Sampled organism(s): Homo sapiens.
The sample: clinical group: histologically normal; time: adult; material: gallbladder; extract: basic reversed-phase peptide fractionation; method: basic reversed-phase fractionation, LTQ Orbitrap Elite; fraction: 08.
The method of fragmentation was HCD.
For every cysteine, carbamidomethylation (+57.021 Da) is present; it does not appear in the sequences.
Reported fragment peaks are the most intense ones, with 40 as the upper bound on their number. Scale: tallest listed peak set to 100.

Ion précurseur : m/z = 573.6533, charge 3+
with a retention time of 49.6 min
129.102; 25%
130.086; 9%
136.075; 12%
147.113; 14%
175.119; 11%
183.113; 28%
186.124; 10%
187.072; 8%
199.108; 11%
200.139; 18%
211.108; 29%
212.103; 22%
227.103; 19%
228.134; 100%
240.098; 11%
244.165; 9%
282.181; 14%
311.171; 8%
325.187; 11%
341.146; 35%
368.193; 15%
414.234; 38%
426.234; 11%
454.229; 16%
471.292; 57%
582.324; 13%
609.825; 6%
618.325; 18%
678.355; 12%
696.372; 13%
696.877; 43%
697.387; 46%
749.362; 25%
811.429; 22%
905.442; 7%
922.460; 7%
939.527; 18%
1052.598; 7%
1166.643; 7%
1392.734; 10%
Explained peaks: y1-H2O 129.10, y1-NH3 130.09, y1 147.11, PE-CO internal 199.11, a2 200.14, b2-NH3 211.11, NP internal 212.10, PE internal 227.10, b2 228.13, NVP internal 311.17, PNI internal 325.19, PEN internal 341.15, PENL internal 454.23, y4 471.29, y5-H2O 582.32, y12++ 696.88, y6 697.39, y7 811.43, y8 939.53, y10 1166.64, y12 1392.73
Putative peptide: LNVPENLKNPEPNIK (confidence 99%)
Modifications: none; Elemental formula: C76H127N21O24; Theoretical neutral mass: 1717.9363 Da; Error: +1.0 ppm; Protein: Microtubule-associated protein 1B (MAP1B, P46821); Precursor neutral mass: 1717.938 Da